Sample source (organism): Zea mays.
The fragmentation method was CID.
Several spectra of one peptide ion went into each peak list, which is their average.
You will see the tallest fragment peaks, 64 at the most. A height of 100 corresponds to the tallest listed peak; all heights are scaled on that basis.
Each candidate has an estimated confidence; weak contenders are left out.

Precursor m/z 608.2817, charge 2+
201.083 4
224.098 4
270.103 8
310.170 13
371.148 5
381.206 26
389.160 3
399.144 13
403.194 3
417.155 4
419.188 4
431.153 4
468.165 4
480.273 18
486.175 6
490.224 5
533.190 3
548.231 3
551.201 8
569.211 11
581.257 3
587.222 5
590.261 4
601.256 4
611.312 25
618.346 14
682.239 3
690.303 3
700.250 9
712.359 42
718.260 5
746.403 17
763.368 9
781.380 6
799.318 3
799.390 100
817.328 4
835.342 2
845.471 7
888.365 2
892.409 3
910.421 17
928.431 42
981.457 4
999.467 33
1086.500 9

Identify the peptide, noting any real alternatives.
1. ESAESTMVAYK | almost certain

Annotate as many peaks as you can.
y7: 799.39
y8: 928.43
y6: 712.36
y9: 999.47
y3: 381.21
y5: 611.31
y4: 480.27
y8-H2O: 910.42
y2: 310.17
b4-H2O: 399.14
y10: 1086.50
b3-H2O: 270.10
b5-H2O: 486.18
y7-H2O: 781.38
b6-H2O: 587.22
b7-H2O: 718.26
b8-H2O: 817.33
b4: 417.16
internal AE: 201.08
y9-H2O: 981.46
internal STMV: 419.19
a4: 389.16
internal TMVA: 403.19
b9-H2O: 888.37
b8: 835.34

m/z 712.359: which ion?
m/z 712.359 = y6; the last 6 residues (TMVAYK), charge 1+.